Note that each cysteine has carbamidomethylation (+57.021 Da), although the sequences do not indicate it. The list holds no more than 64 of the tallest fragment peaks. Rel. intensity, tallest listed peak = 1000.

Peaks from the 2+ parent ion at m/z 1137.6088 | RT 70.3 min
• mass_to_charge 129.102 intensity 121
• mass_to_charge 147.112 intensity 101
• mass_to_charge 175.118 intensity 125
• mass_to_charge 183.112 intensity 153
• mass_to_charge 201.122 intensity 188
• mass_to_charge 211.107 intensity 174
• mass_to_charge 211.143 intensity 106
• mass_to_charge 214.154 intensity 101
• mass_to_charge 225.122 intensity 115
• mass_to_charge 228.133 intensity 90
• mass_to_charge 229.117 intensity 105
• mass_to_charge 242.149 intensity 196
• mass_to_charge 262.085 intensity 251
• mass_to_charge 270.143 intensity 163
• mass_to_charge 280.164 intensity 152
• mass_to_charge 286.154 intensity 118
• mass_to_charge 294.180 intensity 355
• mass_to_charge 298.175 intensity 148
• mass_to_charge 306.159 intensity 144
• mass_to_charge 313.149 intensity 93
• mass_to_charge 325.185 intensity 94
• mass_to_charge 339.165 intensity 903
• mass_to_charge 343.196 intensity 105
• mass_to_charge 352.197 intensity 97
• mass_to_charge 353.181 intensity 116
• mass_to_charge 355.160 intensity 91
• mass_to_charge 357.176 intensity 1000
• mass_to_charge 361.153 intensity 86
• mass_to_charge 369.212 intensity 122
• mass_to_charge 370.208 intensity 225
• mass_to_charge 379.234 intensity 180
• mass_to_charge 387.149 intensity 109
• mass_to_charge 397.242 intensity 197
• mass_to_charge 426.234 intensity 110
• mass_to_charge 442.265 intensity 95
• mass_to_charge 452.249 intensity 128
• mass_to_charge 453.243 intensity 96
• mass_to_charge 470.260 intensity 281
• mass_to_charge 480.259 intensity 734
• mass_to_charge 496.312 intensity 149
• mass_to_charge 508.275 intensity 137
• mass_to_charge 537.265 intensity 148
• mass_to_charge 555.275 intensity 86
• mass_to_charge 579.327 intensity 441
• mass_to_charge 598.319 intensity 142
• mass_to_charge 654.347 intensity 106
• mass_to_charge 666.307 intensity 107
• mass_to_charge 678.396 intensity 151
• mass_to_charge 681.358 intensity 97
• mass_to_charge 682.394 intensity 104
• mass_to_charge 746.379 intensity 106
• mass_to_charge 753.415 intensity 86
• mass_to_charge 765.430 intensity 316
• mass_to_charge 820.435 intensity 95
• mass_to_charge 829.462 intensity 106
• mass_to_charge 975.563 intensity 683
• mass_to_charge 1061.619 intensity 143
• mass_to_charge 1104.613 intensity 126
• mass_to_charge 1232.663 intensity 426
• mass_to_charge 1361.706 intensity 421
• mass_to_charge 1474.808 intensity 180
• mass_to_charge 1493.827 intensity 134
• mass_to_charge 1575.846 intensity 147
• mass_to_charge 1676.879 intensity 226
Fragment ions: 147.11 -> y1; 294.18 -> y2; 480.26 -> y3; 579.33 -> y4; 678.40 -> y5; 765.43 -> y6; 975.56 -> y8; 1104.61 -> y9; 1232.66 -> y11; 1361.71 -> y12; 681.36 -> y12++; 1575.85 -> y14; 1676.88 -> y15; 229.12 -> b2; 357.18 -> b3; 470.26 -> b4; 598.32 -> b5; 129.10 -> y1-H2O; 211.11 -> b2-H2O; 339.17 -> b3-H2O; 452.25 -> b4-H2O; 201.12 -> a2; 442.27 -> a4; 211.14 -> int PI; 214.15 -> int QL-CO; 228.13 -> int VQ; 242.15 -> int QL; 280.16 -> int PIS-H2O; 286.15 -> int VW; 298.18 -> int PIS; 325.19 -> int LQT-H2O; 343.20 -> int LQT; 355.16 -> int GAEP; 370.21 -> int QLQ; 387.15 -> int EGAE; 397.24 -> int PISV; 496.31 -> int PISVV; 682.39 -> int PISVVW
Suggested sequence: EVQLQTTIEGAEPISVVWFK
Confidence in the match: 99%
Other possibilities: -
PTMs: none; Calculated mass: 2273.1943 Da; Intensity explained: 74%; Taxon: Homo sapiens; Measured neutral mass: 2273.203 Da; Stretches of unproven order: E1-V2, T7-I8, G10-A11, P13-I14

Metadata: This one is from Homo sapiens. The digestion used trypsin. The fragments were produced by HCD.